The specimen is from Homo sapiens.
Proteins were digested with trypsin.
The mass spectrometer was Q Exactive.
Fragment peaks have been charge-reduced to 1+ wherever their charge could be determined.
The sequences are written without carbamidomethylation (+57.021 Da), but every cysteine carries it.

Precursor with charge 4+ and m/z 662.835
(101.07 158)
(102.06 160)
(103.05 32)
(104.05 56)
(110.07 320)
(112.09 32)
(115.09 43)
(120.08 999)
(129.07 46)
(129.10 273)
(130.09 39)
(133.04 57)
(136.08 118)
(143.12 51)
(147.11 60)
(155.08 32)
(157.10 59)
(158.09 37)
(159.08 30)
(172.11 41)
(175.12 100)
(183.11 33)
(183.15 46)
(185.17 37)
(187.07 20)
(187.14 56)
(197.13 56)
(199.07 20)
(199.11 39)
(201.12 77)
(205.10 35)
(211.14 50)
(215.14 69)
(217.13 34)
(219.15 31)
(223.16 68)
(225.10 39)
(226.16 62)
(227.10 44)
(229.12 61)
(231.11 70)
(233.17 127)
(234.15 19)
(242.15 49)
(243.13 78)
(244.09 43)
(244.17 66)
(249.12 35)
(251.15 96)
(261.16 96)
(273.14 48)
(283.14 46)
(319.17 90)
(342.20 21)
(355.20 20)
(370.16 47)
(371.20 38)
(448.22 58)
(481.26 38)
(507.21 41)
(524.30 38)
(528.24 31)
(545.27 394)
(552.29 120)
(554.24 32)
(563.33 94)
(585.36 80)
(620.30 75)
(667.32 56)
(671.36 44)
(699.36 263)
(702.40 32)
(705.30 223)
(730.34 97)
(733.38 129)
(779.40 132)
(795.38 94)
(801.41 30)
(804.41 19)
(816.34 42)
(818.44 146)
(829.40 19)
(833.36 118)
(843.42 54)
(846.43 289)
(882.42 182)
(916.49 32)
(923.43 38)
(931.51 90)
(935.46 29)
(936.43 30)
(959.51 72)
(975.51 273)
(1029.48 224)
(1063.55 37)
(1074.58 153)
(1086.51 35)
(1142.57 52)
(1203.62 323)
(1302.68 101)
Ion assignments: y5 545.27 | b10 1203.62 | immonium H 110.07 | b8 975.51 | y9-H2O 1029.48 | y6 705.30 | immonium E 102.06 | immonium Q 101.07 | b9 1074.58 | b6 733.38 | y7 833.36 | b11 1302.68 | y1 175.12 | y3 319.17 | b5 620.30 | y4 448.22 | immonium C(cam) 133.04 | immonium M 104.05 | y5++ 273.14 | b3 370.16 | y7-NH3 816.34 | b4 507.21 | y1-NH3 158.09 | y10-H2O 1086.51 | a2 205.10 | immonium R-NH3 112.09 | y5-NH3 528.24 | internal LEV 342.20
Candidates, best first:
* TMHHLLLEVEVIEGTLQCPESGR [0.99]
Modifications: only the fixed ones
Calculated mass: 2647.3098 Da
Intensity explained: 37%
Cleavages seen: 14 of 22
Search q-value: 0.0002
Order taken from the database: T1-H3, L7-E8, I12-L16, S21-G22